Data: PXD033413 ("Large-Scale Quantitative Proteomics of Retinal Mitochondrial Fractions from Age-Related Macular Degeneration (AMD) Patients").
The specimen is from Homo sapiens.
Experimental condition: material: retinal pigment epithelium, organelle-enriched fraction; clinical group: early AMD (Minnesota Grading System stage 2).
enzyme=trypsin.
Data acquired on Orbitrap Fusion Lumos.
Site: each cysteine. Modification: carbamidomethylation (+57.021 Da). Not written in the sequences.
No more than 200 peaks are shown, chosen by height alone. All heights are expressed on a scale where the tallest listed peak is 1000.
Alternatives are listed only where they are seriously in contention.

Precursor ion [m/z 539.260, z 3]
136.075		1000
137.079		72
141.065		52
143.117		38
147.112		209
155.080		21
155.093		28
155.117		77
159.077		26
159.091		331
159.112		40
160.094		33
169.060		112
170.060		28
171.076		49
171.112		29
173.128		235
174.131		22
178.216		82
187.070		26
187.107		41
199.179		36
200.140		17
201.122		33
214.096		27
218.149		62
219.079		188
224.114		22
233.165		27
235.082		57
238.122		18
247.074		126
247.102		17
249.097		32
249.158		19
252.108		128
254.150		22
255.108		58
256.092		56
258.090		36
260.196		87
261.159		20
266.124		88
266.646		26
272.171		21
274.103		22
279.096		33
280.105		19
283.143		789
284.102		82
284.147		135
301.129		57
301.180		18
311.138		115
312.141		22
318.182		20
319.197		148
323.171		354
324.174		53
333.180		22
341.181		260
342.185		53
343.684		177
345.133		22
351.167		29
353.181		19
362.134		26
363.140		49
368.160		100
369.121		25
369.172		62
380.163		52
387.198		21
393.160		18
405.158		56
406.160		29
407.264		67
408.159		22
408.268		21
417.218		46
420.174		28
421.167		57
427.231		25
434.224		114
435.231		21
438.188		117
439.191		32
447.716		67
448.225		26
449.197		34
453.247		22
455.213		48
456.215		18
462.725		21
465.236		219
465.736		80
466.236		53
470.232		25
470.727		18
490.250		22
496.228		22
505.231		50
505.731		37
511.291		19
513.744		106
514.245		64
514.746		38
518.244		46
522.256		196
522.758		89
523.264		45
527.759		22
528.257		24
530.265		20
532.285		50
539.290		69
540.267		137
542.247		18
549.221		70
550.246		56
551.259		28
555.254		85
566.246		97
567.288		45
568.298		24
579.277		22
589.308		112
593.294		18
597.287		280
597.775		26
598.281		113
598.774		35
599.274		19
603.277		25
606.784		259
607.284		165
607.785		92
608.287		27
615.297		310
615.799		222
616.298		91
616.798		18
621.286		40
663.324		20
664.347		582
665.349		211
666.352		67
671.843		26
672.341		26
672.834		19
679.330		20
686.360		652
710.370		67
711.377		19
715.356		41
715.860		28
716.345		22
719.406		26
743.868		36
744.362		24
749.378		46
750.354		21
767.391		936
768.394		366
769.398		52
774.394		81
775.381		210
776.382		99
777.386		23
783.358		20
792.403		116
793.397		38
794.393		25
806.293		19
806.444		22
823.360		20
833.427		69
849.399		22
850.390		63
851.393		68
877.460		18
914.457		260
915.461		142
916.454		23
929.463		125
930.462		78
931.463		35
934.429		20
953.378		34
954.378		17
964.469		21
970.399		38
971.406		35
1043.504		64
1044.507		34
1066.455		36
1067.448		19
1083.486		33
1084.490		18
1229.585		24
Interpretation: EGSIWNHQPCFLK
Assignment confidence: very strong
Could also be: none
Modifications: only the fixed ones | Backbone bonds with an ion: 12 of 12 | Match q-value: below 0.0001 | Source protein: Vesicular integral-membrane protein VIP36 (LMAN2, Q12907) | Protein's organism: Homo sapiens | Observed mass: 1614.758 Da | Order taken from the database: none
Fragment ions: 147.112 is y1 | 159.077 is a2 | 159.091 is imm W | 160.094 is imm W M+1 | 169.060 is b2-H2O | 187.070 is b2 | 256.092 is b3-H2O | 260.196 is y2 | 274.103 is b3 | 369.172 is b4-H2O | 405.158 is PCF internal | 406.160 is PCF internal M+1 | 407.264 is y3 | 408.268 is y3 M+1 | 438.188 is WNH internal | 439.191 is WNH internal M+1 | 448.225 is y10^3+ | 465.236 is y7^2+ | 465.736 is y7^2+ M+1 | 466.236 is y7^2+ M+2 | 513.744 is y8-NH3^2+ | 514.245 is y8-NH3^2+ M+1 | 514.746 is y8-NH3^2+ M+2 | 518.244 is PCFL internal | 522.256 is y8^2+ | 522.758 is y8^2+ M+1 | 523.264 is y8^2+ M+2 | 555.254 is b5-H2O | 566.246 is WNHQ internal | 567.288 is y4 | 606.784 is y9-NH3^2+ | 607.284 is y9-NH3^2+ M+1 | 607.785 is y9-NH3^2+ M+2 | 608.287 is y9-NH3^2+ M+3 | 615.297 is y9^2+ | 615.799 is y9^2+ M+1 | 616.298 is y9^2+ M+2 | 616.798 is y9^2+ M+3 | 663.324 is y10-NH3^2+ | 664.347 is y5 | 665.349 is y5 M+1 | 666.352 is y5 M+2 | 671.843 is y10^2+ | 672.341 is y10^2+ M+1 | 715.356 is y11^2+ | 715.860 is y11^2+ M+1 | 743.868 is y12^2+ | 775.381 is y6-NH3 | 776.382 is y6-NH3 M+1 | 777.386 is y6-NH3 M+2 | 792.403 is y6 | 929.463 is y7 | 930.462 is y7 M+1 | 931.463 is y7 M+2 | 1043.504 is y8 | 1044.507 is y8 M+1 | 1229.585 is y9